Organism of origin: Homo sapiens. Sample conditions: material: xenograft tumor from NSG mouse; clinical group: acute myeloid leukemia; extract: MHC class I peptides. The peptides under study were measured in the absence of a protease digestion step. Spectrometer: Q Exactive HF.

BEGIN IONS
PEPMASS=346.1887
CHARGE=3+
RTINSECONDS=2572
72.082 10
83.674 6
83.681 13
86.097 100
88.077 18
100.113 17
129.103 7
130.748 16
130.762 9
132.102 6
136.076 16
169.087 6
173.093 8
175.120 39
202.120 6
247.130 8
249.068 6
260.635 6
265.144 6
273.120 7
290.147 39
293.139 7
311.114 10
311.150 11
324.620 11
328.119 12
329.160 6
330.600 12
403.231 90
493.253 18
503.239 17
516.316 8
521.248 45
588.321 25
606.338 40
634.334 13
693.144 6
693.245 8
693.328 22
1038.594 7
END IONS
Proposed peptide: GRYGSIIDR
Confidence: near certain, 99%
Modifications: none; Molecular formula: C44H73N15O14; Precursor mass error: -1.8 ppm; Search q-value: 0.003; From protein: RNA-binding protein 5 (RBM5, P52756); Protein's organism: Homo sapiens; Precursor neutral mass: 1035.544 Da
Assignments: 86.097 -> immonium L/I | 136.076 -> immonium Y | 175.120 -> y1 | 202.120 -> y3^2+ | 273.120 -> y2-NH3 | 290.147 -> y2 | 403.231 -> y3 | 493.253 -> a5 | 503.239 -> b5-H2O | 516.316 -> y4 | 521.248 -> b5 | 606.338 -> a6 | 634.334 -> b6